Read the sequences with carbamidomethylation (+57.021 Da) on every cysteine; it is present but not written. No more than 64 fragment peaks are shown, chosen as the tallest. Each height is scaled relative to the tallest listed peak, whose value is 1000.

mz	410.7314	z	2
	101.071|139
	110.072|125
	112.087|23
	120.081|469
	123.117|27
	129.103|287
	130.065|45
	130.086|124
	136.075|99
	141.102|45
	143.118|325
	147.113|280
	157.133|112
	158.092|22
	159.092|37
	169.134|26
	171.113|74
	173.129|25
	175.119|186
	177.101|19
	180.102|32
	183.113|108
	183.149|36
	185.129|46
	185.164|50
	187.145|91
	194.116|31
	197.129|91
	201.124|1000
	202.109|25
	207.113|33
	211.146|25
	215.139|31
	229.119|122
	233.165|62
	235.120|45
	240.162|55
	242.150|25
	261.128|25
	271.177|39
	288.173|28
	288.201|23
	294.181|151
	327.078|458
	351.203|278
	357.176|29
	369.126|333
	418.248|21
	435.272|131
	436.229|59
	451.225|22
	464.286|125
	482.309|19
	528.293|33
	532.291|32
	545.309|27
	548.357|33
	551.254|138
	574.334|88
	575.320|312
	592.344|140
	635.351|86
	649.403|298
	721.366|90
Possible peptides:
  DLQIGFK [98%]
Chemical formula: C38H61N9O11; Calculated monoisotopic mass: 819.4491 Da; Matched intensity: 52%; Protein match: Trypanosome variant surface glycoprotein B-type N-terminal domain-containing protein (Tb07.8P12.190, Q57U36); Residues: 326-332; Protein's organism: Trypanosoma brucei; Observed mass: 819.448 Da; Order taken from the database: D1-L2
Peak assignments: 101.071 Imm-Q, 120.081 Imm-F, 129.103 y1-H2O, 130.086 y1-NH3, 143.118 int IG-CO, 147.113 y1, 171.113 int IG, 201.124 a2, 229.119 b2, 242.150 int LQ, 294.181 y2, 351.203 y3, 357.176 b3, 464.286 y4, 575.320 y5-NH3, 592.344 y5

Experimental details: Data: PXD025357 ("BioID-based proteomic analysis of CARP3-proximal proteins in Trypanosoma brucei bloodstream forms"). Biological source: Trypanosoma brucei. Recorded for this sample: material: cells; time: bloodstream form. Protease: trypsin. Instrument used: Q Exactive. The software merged each recognised isotope cluster into one peak at charge 1.